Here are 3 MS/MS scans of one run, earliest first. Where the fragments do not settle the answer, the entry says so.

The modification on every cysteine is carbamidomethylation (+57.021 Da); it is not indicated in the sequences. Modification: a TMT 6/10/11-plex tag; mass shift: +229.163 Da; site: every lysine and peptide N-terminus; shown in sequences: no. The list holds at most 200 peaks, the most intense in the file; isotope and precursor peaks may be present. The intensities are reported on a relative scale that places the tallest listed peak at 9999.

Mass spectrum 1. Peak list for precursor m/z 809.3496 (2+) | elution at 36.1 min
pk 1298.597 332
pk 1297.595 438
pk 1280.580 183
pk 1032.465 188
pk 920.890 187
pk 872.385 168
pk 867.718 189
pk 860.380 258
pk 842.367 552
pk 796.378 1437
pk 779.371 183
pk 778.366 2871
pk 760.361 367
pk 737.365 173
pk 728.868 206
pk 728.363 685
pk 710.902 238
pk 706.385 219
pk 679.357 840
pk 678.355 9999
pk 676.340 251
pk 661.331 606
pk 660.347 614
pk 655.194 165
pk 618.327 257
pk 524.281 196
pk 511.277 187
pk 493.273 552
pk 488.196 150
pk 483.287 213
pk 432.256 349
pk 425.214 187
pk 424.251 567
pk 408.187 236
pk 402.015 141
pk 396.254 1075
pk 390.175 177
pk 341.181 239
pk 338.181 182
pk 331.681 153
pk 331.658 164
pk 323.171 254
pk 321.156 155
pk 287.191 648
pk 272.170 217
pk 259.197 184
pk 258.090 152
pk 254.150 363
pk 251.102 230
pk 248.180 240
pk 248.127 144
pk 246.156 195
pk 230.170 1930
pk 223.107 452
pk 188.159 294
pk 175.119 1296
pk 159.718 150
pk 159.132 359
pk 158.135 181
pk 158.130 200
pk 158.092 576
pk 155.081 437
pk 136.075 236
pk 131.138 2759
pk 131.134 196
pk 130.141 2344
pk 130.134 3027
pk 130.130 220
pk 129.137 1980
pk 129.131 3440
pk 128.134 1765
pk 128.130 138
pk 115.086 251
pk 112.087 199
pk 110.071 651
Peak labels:
- y1+, 175.119
- y2+, 338.181
- y3+, 425.214
- y4+, 524.281
- y6+, 678.355
- b1+, 287.191
- b2+, 424.251
- b3+, 511.277
- y1-NH3+, 158.092
- y2-NH3+, 321.156
- y3-NH3+, 408.187
- y6-H2O+, 660.347
- y6-NH3+, 661.331
- b3-H2O+, 493.273
- b6-H3PO4+, 842.367
- a1+, 259.197
- a2+, 396.254
- a3+, 483.287
- precursor-H3PO4++, 760.361
- internal PG, 155.081
- internal SY-CO, 223.107
- internal SY, 251.102
- internal PGV, 254.150
- internal PGVS, 341.181
- immonium H, 110.071
- immonium R-NH3, 112.087
- immonium Y, 136.075
- cleaved tag, 230.170
- reporter ion, 128.130
- reporter ion, 128.134
- reporter ion, 129.131
- reporter ion, 129.137
- reporter ion, 130.130
- reporter ion, 130.134
- reporter ion, 130.141
- reporter ion, 131.134
- reporter ion, 131.138
- y6+ 13C, 679.357
Putative peptide: GHSM[+15.9949]S[+79.9663]DPGVSYR, 65% / GHS[+79.9663]M[+15.9949]SDPGVSYR, 35%
Positional isomers that this scan does not fully resolve.
Neutral mass: 1616.685 Da

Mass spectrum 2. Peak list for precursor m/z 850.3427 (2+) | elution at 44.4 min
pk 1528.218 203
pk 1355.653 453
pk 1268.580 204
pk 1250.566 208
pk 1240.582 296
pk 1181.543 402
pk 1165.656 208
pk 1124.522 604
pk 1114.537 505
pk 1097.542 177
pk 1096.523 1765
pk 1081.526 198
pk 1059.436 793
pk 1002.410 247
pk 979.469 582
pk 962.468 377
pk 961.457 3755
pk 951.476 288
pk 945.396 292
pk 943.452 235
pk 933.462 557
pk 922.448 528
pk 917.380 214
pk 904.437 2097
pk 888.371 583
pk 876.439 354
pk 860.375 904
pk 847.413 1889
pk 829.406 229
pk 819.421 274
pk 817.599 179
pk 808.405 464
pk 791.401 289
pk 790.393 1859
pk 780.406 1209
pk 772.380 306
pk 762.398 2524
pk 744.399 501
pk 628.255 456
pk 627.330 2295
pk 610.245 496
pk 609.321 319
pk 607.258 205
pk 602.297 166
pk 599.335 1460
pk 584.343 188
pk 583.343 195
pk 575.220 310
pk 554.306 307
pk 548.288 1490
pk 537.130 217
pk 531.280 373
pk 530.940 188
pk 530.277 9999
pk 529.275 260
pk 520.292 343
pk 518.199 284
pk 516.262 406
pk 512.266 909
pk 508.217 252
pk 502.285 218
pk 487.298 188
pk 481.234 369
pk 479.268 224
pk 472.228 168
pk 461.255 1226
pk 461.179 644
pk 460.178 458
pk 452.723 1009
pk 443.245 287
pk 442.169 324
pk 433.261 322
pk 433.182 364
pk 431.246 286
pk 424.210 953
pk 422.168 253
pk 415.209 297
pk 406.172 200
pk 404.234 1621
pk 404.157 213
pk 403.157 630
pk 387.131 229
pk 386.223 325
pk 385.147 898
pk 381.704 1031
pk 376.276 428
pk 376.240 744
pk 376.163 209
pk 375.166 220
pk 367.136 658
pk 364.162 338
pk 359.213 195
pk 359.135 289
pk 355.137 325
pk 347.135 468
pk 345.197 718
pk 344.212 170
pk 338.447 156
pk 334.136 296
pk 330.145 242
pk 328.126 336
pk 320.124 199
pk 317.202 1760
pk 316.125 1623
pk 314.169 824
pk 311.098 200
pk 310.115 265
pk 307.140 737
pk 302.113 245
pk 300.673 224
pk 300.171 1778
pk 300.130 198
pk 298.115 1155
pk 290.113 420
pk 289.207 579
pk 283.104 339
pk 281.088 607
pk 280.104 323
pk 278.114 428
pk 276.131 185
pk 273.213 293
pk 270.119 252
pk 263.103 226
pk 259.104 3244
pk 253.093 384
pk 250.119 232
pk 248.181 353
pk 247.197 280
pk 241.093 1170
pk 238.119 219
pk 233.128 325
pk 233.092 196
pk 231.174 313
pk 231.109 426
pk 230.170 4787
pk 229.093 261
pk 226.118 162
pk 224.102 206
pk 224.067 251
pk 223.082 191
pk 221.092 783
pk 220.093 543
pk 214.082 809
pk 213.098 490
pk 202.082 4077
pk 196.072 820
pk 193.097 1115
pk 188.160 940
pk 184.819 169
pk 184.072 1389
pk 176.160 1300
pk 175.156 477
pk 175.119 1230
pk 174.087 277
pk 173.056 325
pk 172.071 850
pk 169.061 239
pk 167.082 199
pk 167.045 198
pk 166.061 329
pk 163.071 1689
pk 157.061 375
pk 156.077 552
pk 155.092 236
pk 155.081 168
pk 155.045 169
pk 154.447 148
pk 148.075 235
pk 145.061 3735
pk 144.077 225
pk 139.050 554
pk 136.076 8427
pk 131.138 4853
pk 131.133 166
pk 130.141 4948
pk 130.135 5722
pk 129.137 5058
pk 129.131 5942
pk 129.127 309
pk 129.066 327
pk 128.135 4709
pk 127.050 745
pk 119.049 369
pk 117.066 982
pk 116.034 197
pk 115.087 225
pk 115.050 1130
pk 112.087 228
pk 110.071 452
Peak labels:
- y2+, 163.071
- y3+, 220.093
- y5+, 334.136
- b1+, 317.202
- b2+, 404.234
- b3+, 461.255
- b4+, 628.255
- b6+, 888.371
- b7+, 945.396
- b8+, 1002.410
- b9+, 1059.436
- y2-H2O+, 145.061
- y3-H2O+, 202.082
- y4-H2O+, 259.104
- y5-H2O+, 316.125
- y6-H2O+, 403.157
- y7-H2O+, 460.178
- b2-H2O+, 386.223
- b3-H2O+, 443.245
- b4-H3PO4+, 530.277
- b4-H2O+, 610.245
- b5-H3PO4+, 627.330
- b6-H3PO4+, 790.393
- b7-H3PO4+, 847.413
- b8-H3PO4+, 904.437
- b9-H3PO4+, 961.457
- b10-H3PO4+, 1124.522
- b11-H3PO4+, 1181.543
- b12-H3PO4+, 1268.580
- a1+, 289.207
- a2+, 376.240
- a3+, 433.261
- a6+, 860.375
- internal GG, 115.050
- internal GGG, 172.071
- internal YG-CO, 193.097
- internal YG, 221.092
- internal YGG, 278.114
- internal PYGG, 375.166
- immonium Y, 136.076
- cleaved tag, 230.170
- reporter ion, 128.135
- reporter ion, 129.127
- reporter ion, 129.131
- reporter ion, 129.137
- reporter ion, 130.135
- reporter ion, 130.141
- reporter ion, 131.133
- reporter ion, 131.138
- cleaved tag 13C, 231.174
- y6-H2O+ 13C, 404.157
- b4-H3PO4+ 13C, 531.280
- b6-H3PO4+ 13C, 791.401
- b9-H3PO4+ 13C, 962.468
Putative peptide: SSGS[+79.9663]PYGGGYGSGGGSG, 99%
Bond coverage: 11 of 16
Source protein: Heterogeneous nuclear ribonucleoprotein A3 (HNRNPA3, P51991)
Neutral mass: 1698.671 Da
Stretches of unproven order: P5-Y6, Y10-S12, S16-G17

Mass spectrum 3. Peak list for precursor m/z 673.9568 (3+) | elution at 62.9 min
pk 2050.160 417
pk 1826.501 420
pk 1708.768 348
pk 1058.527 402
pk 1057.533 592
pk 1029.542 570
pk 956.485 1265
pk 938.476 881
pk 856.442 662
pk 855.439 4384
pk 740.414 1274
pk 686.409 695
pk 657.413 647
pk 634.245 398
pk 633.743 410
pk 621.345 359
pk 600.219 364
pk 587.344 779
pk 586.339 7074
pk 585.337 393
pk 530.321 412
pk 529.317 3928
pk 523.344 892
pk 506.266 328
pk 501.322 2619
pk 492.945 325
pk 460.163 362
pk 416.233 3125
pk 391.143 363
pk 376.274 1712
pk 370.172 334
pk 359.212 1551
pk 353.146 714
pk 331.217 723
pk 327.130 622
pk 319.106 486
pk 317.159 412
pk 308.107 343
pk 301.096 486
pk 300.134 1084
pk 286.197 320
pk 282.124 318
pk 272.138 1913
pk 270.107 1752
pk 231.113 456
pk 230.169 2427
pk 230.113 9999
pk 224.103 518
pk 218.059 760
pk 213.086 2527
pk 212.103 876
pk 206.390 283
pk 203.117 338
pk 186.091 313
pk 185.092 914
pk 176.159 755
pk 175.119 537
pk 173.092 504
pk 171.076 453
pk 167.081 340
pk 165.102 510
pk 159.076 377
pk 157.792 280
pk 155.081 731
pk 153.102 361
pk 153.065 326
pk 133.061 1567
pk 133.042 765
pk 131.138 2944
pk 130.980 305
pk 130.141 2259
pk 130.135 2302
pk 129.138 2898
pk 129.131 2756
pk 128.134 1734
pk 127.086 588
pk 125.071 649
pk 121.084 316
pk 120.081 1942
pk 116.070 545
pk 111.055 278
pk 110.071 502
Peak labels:
- y1+, 133.061
- y2+, 230.113
- b1+, 359.212
- b2+, 416.233
- b3+, 529.317
- b4+, 586.339
- b6+, 740.414
- b7+, 855.439
- b8+, 956.485
- b9+, 1057.533
- y2-H2O+, 212.103
- y2-NH3+, 213.086
- y4-H3PO4+, 370.172
- b8-H2O+, 938.476
- a1+, 331.217
- a3+, 501.322
- a9+, 1029.542
- internal GP-CO, 127.086
- internal GP, 155.081
- internal CG, 218.059
- internal PGD, 270.107
- internal FC, 308.107
- internal GPGD, 327.130
- immonium F, 120.081
- immonium C(cam), 133.042
- cleaved tag, 230.169
- reporter ion, 128.134
- reporter ion, 129.131
- reporter ion, 129.138
- reporter ion, 130.135
- reporter ion, 130.141
- reporter ion, 131.138
- immonium F 13C, 121.084
- b3+ 13C, 530.321
- b4+ 13C, 587.344
- b7+ 13C, 856.442
Putative peptide: EGLGPGDTTSTFCGT[+79.9663]PN, 65% / EGLGPGDTTS[+79.9663]TFCGTPN, 15% / EGLGPGDTTST[+79.9663]FCGTPN, 15%
Positional isomers that this scan does not fully resolve.
Source protein: Protein kinase C zeta type (PRKCZ, Q05513)
Neutral mass: 2018.849 Da

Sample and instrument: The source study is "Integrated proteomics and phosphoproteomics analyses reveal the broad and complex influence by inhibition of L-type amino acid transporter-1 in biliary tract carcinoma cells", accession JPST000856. Sample source (organism): Homo sapiens. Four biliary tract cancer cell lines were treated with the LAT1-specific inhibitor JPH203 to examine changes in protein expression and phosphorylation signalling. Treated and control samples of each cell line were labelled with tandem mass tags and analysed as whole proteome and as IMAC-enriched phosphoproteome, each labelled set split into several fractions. Sample details: strain: KKU-100; material: biliary tract cancer cells; extract: IMAC phosphopeptide enrichment. The protein sample was treated with trypsin for digestion. Mass spectrometer used: Q Exactive.